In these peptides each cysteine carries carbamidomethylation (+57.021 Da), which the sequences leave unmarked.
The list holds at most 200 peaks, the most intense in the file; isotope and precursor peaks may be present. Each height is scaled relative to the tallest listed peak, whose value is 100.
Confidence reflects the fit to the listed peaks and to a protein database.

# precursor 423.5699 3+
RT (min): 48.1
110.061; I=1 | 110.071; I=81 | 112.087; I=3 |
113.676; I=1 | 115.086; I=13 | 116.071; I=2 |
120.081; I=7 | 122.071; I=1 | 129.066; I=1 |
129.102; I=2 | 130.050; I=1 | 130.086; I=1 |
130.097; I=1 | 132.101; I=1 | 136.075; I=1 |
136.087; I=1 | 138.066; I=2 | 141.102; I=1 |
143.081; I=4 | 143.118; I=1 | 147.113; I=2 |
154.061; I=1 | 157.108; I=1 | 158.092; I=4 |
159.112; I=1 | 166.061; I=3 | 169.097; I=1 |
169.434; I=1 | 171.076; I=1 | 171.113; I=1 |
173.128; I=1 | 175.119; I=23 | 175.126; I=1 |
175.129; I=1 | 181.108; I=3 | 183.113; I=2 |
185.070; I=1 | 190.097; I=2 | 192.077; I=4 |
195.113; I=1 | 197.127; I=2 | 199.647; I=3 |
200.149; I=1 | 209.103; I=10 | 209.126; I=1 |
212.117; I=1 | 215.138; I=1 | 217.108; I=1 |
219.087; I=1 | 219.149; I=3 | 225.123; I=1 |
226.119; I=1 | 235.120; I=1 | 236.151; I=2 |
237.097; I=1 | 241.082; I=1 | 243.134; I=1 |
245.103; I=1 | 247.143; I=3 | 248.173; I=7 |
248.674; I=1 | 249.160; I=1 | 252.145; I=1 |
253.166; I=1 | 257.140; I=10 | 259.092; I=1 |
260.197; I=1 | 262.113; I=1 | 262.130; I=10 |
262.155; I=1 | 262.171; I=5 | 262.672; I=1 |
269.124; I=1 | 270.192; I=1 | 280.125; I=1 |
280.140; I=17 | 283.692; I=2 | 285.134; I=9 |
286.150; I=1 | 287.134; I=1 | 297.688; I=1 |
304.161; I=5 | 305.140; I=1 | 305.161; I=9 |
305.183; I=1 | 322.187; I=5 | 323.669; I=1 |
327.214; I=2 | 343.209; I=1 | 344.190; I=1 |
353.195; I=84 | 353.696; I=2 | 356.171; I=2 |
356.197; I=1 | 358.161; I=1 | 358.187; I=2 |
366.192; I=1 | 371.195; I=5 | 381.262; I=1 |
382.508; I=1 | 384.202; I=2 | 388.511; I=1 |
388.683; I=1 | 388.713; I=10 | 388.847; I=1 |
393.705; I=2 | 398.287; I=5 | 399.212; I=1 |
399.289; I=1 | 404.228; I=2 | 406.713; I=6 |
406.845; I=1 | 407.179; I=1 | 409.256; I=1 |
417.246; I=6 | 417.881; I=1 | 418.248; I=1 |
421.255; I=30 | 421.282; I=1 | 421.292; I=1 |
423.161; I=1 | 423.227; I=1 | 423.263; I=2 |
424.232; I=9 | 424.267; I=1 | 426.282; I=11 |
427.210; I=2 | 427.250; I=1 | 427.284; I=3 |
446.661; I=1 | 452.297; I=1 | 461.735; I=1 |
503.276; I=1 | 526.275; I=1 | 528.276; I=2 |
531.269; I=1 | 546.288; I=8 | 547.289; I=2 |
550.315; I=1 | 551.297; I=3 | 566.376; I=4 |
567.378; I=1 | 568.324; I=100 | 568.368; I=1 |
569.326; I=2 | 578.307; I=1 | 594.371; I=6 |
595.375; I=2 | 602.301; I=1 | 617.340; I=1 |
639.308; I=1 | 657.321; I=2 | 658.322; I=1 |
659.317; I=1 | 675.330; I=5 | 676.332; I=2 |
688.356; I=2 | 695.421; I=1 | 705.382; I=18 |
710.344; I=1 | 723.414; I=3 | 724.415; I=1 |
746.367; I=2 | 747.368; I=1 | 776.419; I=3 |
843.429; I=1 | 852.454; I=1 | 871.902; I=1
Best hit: LRGVPAEEIER [90%]
Elemental formula: C54H93N17O18
Theoretical neutral mass: 1267.6884 Da
Error: -0.5 ppm
Intensity explained: 17%
Bond coverage: 10 of 10
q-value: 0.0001
Organism: Bos taurus
Neutral mass: 1267.688 Da
Residues the ladder does not order: none
Fragment annotation: {"112.087": "R-NH3 immonium", "157.108": "y1-H2O", "158.092": "y1-NH3", "175.119": "y1", "209.126": "y3(2+)", "253.166": "b2-NH3", "262.171": "b5(2+)", "262.672": "b5(2+) isotope", "270.192": "b2", "286.150": "y2-H2O", "287.134": "y2-NH3", "297.688": "b6(2+)", "304.161": "y2", "327.214": "b3", "398.287": "a4", "399.289": "a4 isotope", "409.256": "b4-NH3", "417.246": "y3", "418.248": "y3 isotope", "426.282": "b4", "427.284": "b4 isotope", "528.276": "y4-H2O", "546.288": "y4", "547.289": "y4 isotope", "566.376": "a6", "567.378": "a6 isotope", "578.307": "y10(2+)", "594.371": "b6", "595.375": "b6 isotope", "657.321": "y5-H2O", "658.322": "y5-H2O isotope", "675.330": "y5", "676.332": "y5 isotope", "695.421": "a7", "723.414": "b7", "724.415": "b7 isotope", "746.367": "y6", "747.368": "y6 isotope", "852.454": "b8"}
Probably mixed in: AAHFVFR (2+), giving b2 143.081, b3 280.140, y2 322.187, y3 421.255, b4 427.210, b5 526.275, y4 568.324, y5 705.382, y6 776.419

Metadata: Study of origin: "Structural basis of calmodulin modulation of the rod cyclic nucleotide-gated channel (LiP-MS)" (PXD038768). The sample was prepared from Bos taurus. Cleavage enzyme: trypsin. Mass spectrometer Orbitrap Exploris 480, fragmentation HCD.